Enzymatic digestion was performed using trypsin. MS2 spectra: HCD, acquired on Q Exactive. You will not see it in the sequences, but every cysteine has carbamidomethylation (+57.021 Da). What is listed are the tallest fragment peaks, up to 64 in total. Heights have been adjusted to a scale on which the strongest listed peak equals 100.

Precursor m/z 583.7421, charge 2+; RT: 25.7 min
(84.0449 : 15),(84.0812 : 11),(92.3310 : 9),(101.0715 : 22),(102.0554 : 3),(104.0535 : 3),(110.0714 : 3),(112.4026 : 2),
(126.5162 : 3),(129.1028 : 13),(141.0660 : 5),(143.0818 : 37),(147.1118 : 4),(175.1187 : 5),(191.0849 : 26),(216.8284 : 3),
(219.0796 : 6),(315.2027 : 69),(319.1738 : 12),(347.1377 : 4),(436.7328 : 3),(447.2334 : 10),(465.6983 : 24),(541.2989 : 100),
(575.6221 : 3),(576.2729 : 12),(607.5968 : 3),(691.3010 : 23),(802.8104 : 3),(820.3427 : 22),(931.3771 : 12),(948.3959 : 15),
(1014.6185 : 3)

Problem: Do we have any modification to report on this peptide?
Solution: None to report.

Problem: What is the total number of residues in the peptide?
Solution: 10 residues in total.

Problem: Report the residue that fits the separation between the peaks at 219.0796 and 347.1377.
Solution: Gap: 128.0581 | Match: glutamine (Q) | Residue mass: 128.0586

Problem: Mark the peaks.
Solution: 175.1187 (y1 +R); 319.1738 (y3 +SG); 447.2334 (y4 +Q); 576.2729 (y5 +E); 691.3010 (y6 +D); 820.3427 (y7 +E); 948.3959 (y8 +Q); 219.0796 (b2 +SM); 347.1377 (b3 +Q); 931.3771 (y8-17); 465.6983 (y8-18^2+); 191.0849 (a2); 84.0449 (imm E-18); 101.0715 (imm Q); 102.0554 (imm E); 104.0535 (imm M)

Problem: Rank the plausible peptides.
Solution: SMQEDEQSGR
ID confidence: 99%